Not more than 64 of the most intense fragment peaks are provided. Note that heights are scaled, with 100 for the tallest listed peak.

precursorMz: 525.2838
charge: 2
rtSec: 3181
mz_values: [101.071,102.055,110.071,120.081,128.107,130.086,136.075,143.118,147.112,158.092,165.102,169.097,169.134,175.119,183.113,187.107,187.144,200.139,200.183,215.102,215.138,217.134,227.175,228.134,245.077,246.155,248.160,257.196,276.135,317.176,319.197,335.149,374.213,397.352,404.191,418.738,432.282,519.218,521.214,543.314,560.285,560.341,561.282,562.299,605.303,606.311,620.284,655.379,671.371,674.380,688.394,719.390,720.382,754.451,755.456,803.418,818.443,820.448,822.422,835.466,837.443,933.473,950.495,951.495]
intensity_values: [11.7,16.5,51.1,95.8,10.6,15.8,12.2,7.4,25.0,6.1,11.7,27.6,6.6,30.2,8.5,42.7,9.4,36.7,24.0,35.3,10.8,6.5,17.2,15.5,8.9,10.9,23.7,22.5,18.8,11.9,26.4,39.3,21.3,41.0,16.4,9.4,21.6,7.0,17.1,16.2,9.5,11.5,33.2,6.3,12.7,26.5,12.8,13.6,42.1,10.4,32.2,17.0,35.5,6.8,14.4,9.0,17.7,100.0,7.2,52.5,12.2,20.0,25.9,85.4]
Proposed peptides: {"VDFQQLATK": 0.99}
Mods: none | Theoretical neutral mass: 1048.5553 Da | Mass error: -2.2 ppm | Bond coverage: 8 of 8 | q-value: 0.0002 | Protein's organism: Drosophila melanogaster | Measured neutral mass: 1048.553 Da
What each peak is:
* 101.071 = Imm-Q
* 120.081 = Imm-F
* 130.086 = y1-NH3
* 147.112 = y1
* 187.107 = a2
* 215.102 = b2
* 248.160 = y2
* 319.197 = y3
* 404.191 = internal-FQQ
* 432.282 = y4
* 519.218 = internal-DFQQ
* 543.314 = y5-NH3
* 560.341 = y5
* 671.371 = y6-NH3
* 688.394 = y6
* 818.443 = y7-NH3
* 835.466 = y7
* 933.473 = y8-NH3
* 950.495 = y8

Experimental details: The origin of the sample is Drosophila melanogaster. Proteomic analysis of sperm isolated from seminal vesicles of Drosophila melanogaster males to expand the sperm proteome. Sperm came from 7-day-old virgin and mated males, about 300 males pooled per replicate, with two biological replicates per condition planned. Experimental condition: strain: w1118; material: sperm from seminal vesicles; time: 7 days old; medium: cornmeal medium. Protein cleavage by trypsin. Spectra from Q Exactive.